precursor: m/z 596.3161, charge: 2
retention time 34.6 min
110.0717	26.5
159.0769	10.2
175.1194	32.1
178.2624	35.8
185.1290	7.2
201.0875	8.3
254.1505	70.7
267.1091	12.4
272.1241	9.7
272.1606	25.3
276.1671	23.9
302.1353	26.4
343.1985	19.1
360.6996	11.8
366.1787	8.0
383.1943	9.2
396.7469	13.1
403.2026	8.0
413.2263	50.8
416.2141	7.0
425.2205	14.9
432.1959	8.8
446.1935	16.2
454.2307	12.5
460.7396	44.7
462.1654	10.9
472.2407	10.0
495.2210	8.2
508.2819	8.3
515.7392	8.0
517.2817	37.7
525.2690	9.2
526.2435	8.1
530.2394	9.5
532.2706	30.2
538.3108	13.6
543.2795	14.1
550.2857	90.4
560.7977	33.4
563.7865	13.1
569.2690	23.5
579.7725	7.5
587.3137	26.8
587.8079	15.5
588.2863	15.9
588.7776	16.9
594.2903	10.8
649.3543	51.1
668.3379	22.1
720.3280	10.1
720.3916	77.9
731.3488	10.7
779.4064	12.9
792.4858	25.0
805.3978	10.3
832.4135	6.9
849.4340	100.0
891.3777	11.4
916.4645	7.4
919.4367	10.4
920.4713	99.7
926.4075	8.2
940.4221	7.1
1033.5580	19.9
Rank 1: ASLAEAVHHTR (prob. 0.99)
Modifications: none
Calculated monoisotopic mass: 1190.6156 Da
Bonds covered: 10 of 10
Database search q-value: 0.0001
Protein: Acyl-CoA dehydrogenase protein (aidB, Q2K9P4)
Position in protein: 319-329
Organism: Rhizobium etli
Measured neutral mass: 1190.618 Da
Marked peaks: 110.0717 imm. H | 159.0769 b2 | 175.1194 y1 | 185.1290 LA internal | 201.0875 AE internal | 254.1505 b3-H2O | 272.1241 AEA internal | 272.1606 b3 | 276.1671 y2 | 343.1985 b4 | 360.6996 y6(2+) | 413.2263 y3 | 416.2141 y7-H2O(2+) | 425.2205 y7(2+) | 454.2307 b5-H2O | 460.7396 y8(2+) | 472.2407 b5 | 508.2819 y9-H2O(2+) | 517.2817 y9(2+) | 525.2690 b6-H2O | 532.2706 y4-H2O | 543.2795 b6 | 550.2857 y4 | 560.7977 y10(2+) | 587.3137 precursor-H2O(2+) | 587.8079 precursor-NH3(2+) | 649.3543 y5 | 720.3916 y6 | 779.4064 b8 | 832.4135 y7-NH3 | 849.4340 y7 | 916.4645 b9 | 920.4713 y8 | 1033.5580 y9

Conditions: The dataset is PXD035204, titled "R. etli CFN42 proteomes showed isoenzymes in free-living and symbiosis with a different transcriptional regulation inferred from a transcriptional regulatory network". The sample material stems from Rhizobium etli CFN 42. The proteins had been digested by trypsin. The mass spectrometer used was LTQ, with HCD as the fragmentation method.